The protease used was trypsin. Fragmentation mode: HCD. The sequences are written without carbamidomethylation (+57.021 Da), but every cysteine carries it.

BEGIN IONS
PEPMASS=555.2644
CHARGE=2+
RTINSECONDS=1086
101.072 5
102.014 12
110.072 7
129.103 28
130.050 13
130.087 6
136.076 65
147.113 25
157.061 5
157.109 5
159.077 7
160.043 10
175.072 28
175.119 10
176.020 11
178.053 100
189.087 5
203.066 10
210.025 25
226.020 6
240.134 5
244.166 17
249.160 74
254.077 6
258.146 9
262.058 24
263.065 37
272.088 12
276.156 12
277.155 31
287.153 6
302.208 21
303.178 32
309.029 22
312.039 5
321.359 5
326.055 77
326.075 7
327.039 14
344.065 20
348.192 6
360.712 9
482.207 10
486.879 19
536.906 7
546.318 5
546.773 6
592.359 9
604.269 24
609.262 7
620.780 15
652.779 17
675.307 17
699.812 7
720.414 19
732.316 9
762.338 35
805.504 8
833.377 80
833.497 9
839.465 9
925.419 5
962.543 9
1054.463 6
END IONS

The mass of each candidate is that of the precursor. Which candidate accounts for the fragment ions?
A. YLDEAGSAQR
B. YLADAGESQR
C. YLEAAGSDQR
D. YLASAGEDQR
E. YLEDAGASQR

D, YLASAGEDQR. In terms of matched b and y ions, the counts are 4 for A, 6 for B, 4 for C, 8 for D and 4 for E.

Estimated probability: 99%
Peak identities:
101.072: immonium Q
136.076: immonium Y
157.109: y(1)-H2O
175.119: y(1)
249.160: a(2)
277.155: b(2)
303.178: y(2)
348.192: b(3)
604.269: y(5)
675.307: y(6)
762.338: y(7)
833.377: y(8)